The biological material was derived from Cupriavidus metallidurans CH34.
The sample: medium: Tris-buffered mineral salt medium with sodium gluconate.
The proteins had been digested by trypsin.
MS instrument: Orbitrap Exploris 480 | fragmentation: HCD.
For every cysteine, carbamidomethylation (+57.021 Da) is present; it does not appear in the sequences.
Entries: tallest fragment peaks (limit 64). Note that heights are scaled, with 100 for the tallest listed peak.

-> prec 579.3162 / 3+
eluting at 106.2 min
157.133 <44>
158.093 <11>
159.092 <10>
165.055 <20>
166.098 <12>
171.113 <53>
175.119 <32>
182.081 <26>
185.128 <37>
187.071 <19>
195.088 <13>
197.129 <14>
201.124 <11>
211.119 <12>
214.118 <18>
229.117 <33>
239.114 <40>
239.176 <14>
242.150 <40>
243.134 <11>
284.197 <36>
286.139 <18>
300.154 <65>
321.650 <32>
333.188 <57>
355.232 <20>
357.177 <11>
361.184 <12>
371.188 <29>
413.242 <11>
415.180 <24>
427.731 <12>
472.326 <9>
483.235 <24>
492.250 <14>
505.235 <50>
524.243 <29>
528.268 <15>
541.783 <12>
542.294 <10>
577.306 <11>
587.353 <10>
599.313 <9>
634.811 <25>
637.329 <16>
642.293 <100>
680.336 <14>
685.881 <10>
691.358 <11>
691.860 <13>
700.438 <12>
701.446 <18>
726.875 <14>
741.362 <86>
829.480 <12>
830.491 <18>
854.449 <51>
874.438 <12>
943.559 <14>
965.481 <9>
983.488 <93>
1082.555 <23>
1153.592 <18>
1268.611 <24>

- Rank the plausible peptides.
  LGIALDAVEIVHGDTGR - 0.99

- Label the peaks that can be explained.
  157.133 (int IA-CO), 158.093 (y1-NH3), 171.113 (b2), 175.119 (y1), 185.128 (int IA), 187.071 (int DA), 195.088 (int HG), 201.124 (int LD-CO), 229.117 (int LD), 242.150 (int GIA), 243.134 (int EI), 284.197 (b3), 286.139 (int DAV), 300.154 (int ALD), 321.650 (y6²⁺), 333.188 (y3), 355.232 (b4), 371.188 (y7²⁺), 413.242 (int IALD), 415.180 (int DAVE), 427.731 (y8²⁺), 483.235 (y9-H2O²⁺), 492.250 (y9²⁺), 505.235 (y5), 541.783 (y10²⁺), 577.306 (y11²⁺), 634.811 (y12²⁺), 642.293 (y6), 691.358 (y13²⁺), 691.860 (y13²⁺ M+1), 726.875 (y14²⁺), 741.362 (y7), 854.449 (y8), 965.481 (y9-H2O), 983.488 (y9), 1082.555 (y10), 1153.592 (y11), 1268.611 (y12)

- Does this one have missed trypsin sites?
  Count: 0.

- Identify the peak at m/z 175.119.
  mz=175.119; ion=y1; description=the last residue (R), charge 1+